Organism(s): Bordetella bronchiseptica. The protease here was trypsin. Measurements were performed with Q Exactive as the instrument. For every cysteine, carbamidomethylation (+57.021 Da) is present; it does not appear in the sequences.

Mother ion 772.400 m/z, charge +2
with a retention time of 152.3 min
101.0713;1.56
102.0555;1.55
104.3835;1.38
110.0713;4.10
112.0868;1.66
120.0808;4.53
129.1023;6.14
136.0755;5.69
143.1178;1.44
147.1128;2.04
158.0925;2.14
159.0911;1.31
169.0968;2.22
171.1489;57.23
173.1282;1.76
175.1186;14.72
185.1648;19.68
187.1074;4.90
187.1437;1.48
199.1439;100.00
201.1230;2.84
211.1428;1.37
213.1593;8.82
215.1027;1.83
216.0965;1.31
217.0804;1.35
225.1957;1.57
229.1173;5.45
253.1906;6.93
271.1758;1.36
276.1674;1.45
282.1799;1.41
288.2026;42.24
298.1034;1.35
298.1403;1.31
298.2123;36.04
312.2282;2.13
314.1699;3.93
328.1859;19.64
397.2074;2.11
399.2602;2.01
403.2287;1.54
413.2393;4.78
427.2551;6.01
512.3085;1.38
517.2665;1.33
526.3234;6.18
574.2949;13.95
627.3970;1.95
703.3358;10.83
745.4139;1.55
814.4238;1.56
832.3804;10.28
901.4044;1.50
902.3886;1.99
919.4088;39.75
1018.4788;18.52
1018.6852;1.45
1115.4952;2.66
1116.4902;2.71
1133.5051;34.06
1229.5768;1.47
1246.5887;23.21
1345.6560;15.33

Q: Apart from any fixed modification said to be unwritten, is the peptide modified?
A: None to report.

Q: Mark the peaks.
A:
y1	175.1186
y2	288.2026
y3	403.2287
y4	517.2665
y5	574.2949
y6	703.3358
y7	832.3804
y8	919.4088
y9	1018.4788
y10	1133.5051
y11	1246.5887
y12	1345.6560
b2	199.1439
b3	298.2123
b5	526.3234
y1-NH3	158.0925
y2-NH3	271.1758
y8-H2O	901.4044
y8-NH3	902.3886
y10-H2O	1115.4952
a2	171.1489
internal VS-H2O	169.0968
internal VI-CO	185.1648
internal VS	187.1074
internal ID-CO	201.1230
internal VI	213.1593
internal DV	215.1027
internal SE	217.0804
internal ID	229.1173
internal VVI	312.2282
internal VID	328.1859
internal VVID	427.2551
immonium E	102.0555
immonium R-NH3	112.0868
y10-H2O+i	1116.4902

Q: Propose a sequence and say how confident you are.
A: VVVIDVSEEGNDLR [99%]

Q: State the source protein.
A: Peptide deformylase 1 (def1, Q7WQS9), residues 58 to 71.